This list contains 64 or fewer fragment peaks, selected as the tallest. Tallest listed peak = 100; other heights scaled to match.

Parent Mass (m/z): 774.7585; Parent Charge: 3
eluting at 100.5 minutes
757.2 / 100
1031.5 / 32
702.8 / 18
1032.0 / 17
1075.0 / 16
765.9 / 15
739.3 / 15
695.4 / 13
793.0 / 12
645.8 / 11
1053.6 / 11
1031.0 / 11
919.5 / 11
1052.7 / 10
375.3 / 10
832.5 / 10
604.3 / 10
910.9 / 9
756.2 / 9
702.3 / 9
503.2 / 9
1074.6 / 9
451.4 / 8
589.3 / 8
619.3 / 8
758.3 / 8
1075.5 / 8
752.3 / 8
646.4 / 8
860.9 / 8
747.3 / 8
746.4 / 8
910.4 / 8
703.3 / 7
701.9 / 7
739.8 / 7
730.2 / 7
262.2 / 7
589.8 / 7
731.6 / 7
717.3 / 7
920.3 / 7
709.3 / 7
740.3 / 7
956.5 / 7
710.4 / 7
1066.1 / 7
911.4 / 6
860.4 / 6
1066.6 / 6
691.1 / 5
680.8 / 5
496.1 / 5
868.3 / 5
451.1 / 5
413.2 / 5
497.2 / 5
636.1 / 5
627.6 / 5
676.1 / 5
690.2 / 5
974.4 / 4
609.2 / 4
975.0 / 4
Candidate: [+304.2071]-VQYPGAGEALLSDLTQLSR
Probability correct: 0.99
Modified residues: a TMTpro tag on the N-terminus
Molecular formula: C96[13C]7H169N25[15N]2O33
Precursor mass error: -0.6 ppm
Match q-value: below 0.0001
Protein's organism: Streptomyces formicae
Order not fixed by the main ion series: V1-Y3, G5-A6, G7-A9
Annotation:
- 262.2: y2
- 375.3: y3
- 503.2: y4
- 589.3: b9²⁺
- 604.3: y5
- 645.8: b10²⁺
- 695.4: b3
- 701.9: y13²⁺
- 702.8: b11²⁺
- 717.3: y6
- 757.2: y15-H2O²⁺ or y15-NH3²⁺
- 765.9: y15²⁺
- 832.5: y7
- 910.9: b15²⁺
- 919.5: y8
- 920.3: y8 iso1
- 1031.5: b17²⁺
- 1075.0: b18²⁺

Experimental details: The analysed material came from Streptomyces formicae. Recorded for this sample: material: whole-cell biomass; medium: SFM agar; time: 5 days growth. Digestion of the proteins employed trypsin. Acquisition details: instrument Orbitrap Eclipse, fragmentation CID. Fragment masses are of low resolution, good to about 0.5 m/z.